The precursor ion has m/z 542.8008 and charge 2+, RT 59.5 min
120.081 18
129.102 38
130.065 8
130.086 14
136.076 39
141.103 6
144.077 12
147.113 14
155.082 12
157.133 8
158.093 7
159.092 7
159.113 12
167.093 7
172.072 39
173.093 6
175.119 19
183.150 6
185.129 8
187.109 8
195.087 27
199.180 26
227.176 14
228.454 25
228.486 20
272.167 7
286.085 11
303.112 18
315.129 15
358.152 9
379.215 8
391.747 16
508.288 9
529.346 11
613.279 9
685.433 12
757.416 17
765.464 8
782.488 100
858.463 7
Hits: {"NGMPGVGLLAR": 0.99}
Mods: none
Chemical formula: C46H81N15O13S
Calculated monoisotopic mass: 1083.5859 Da
Precursor error: +1.1 ppm
Intensity explained: 40%
Bond coverage: 6 of 10
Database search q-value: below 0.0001
Protein match: Chromobox protein homolog 2 (CBX2, Q14781)
Location: 363-373
Organism: Homo sapiens
Neutral mass: 1083.587 Da
Identified fragments: [(782.488, "y8"), (172.072, "b2"), (175.119, "y1"), (303.112, "b3"), (391.747, "y8++"), (144.077, "a2"), (685.433, "y7"), (529.346, "y5"), (286.085, "b3-NH3"), (613.279, "b7"), (765.464, "y8-NH3"), (158.093, "y1-NH3")]

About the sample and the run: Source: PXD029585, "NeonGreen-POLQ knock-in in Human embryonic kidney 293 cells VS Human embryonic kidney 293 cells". organism=Homo sapiens. Conditions of this sample: strain: HEK-293T; material: nuclear extract; extract: mNeonGreen-Trap immunoprecipitation. Digestion protease: trypsin. The instrument was Orbitrap Exploris 480, and the fragmentation method was HCD.